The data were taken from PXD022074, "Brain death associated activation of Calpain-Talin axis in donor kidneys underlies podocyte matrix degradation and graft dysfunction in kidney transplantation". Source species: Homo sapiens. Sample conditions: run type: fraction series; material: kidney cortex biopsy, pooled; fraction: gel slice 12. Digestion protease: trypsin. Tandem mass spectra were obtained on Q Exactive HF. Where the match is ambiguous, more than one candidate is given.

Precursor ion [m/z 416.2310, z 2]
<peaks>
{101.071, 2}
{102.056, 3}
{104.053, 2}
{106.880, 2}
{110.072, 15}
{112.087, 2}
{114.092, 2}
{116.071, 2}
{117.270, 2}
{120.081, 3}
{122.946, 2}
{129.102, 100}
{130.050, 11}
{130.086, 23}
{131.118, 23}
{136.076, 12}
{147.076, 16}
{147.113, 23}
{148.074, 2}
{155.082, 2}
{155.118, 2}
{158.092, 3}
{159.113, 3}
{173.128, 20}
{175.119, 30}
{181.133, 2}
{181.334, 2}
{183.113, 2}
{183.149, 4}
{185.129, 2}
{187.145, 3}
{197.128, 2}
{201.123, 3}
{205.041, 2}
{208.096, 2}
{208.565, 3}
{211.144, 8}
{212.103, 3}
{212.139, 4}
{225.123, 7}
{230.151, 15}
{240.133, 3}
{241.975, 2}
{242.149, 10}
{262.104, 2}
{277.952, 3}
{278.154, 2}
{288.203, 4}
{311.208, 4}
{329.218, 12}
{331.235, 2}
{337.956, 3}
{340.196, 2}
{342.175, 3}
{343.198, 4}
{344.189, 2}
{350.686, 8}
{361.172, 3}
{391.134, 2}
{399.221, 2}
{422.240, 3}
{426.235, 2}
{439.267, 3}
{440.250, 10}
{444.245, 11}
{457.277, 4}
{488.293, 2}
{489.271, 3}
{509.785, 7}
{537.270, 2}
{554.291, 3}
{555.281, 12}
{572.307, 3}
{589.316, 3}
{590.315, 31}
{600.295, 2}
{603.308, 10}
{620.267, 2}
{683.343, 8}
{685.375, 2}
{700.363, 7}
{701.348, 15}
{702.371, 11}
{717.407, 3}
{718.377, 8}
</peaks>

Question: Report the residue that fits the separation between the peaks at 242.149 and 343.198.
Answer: For a gap of 101.049, the match is threonine (T), with residue mass 101.048.

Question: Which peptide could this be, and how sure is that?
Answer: IQTKVDQ (prob. 0.99)

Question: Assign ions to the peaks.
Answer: 147.076 is y1+; 262.104 is y2+; 361.172 is y3+; 489.271 is y4+; 590.315 is y5+; 718.377 is y6+; 242.149 is b2+; 343.198 is b3+; 130.050 is y1-NH3+; 572.307 is y5-H2O+; 700.363 is y6-H2O+; 701.348 is y6-NH3+; 350.686 is y6-H2O++; 225.123 is b2-NH3+; 311.208 is internal TKV-H2O; 329.218 is internal TKV; 444.245 is internal TKVD; 457.277 is internal QTKV; 101.071 is imm(Q)

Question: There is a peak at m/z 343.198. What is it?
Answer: Assignment for m/z 343.198: b3+, i.e. the first 3 residues (IQT), charge 1+.

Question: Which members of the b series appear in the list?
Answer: b2 and b3.